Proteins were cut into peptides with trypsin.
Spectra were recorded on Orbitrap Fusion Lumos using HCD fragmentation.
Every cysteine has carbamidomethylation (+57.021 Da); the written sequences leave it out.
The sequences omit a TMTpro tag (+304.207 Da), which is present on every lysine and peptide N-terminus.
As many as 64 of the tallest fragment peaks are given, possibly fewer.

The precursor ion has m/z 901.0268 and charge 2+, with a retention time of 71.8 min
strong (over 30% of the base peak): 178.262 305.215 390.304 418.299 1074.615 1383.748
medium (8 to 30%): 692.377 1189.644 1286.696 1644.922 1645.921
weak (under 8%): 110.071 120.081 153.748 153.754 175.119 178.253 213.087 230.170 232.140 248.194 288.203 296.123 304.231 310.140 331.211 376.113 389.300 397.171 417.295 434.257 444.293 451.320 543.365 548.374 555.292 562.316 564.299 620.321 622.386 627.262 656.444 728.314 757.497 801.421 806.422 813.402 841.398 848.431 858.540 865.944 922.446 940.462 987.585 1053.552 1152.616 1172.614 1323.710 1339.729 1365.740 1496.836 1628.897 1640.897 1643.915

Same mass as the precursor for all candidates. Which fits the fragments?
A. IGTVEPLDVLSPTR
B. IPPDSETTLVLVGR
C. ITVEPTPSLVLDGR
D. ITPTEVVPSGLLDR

Option B: IPPDSETTLVLVGR. Counting the matched b and y ions gives 4 for A, 15 for B, 5 for C and 4 for D.

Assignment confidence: 99%
Peak identities:
m/z 175.119: y1
m/z 213.087: internal PD
m/z 232.140: y2
m/z 305.215: cleaved tag
m/z 310.140: internal PPD
m/z 331.211: y3
m/z 390.304: a1
m/z 397.171: internal PPDS
m/z 418.299: b1
m/z 444.293: y4
m/z 543.365: y5
m/z 627.262: internal PPDSET
m/z 656.444: y6
m/z 692.377: y13^2+
m/z 757.497: y7
m/z 858.540: y8
m/z 987.585: y9
m/z 1074.615: y10
m/z 1172.614: y11-NH3
m/z 1189.644: y11
m/z 1286.696: y12
m/z 1365.740: y13-H2O
m/z 1383.748: y13